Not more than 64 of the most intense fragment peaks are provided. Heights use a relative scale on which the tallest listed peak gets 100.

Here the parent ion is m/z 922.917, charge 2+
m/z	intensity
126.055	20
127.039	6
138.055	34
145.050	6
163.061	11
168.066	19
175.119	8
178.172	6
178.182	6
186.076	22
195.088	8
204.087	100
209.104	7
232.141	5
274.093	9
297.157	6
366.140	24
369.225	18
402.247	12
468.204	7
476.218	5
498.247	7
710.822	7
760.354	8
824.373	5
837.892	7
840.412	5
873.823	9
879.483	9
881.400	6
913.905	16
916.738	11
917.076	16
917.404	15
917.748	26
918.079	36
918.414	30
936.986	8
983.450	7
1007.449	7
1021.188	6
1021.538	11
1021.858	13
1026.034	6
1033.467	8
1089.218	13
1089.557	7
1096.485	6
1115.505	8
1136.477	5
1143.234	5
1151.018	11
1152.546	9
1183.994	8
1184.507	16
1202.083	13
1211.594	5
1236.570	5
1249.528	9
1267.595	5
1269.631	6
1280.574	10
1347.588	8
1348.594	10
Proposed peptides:
  HGGFVYYQEGC[Carbamidomethyl]C[Carbamidomethyl]LVR (highly likely)
Modifications: carbamidomethylation on C11 and carbamidomethylation on C12
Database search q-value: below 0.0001
Residues the ladder does not order: H1-G2, G3-V5, Q8-V14
Peak annotations:
175.119,y1
1347.588,y10
195.088,b2
498.247,b5
824.373,b7
468.204,b8-17^2+
913.905,precursor-18^2+
1348.594,y10 iso1

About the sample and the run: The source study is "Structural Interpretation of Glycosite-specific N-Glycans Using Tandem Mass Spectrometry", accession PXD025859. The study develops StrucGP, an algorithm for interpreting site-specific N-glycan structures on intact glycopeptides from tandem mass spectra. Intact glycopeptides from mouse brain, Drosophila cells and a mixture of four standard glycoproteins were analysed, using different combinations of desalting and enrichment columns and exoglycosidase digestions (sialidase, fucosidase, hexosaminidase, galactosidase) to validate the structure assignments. Sample conditions: organism: Mus musculus; material: brain; treatment: untreated; extract: MAX glycopeptide enrichment. Enzyme: trypsin. Which instrument and fragmentation? Orbitrap Fusion Lumos and HCD.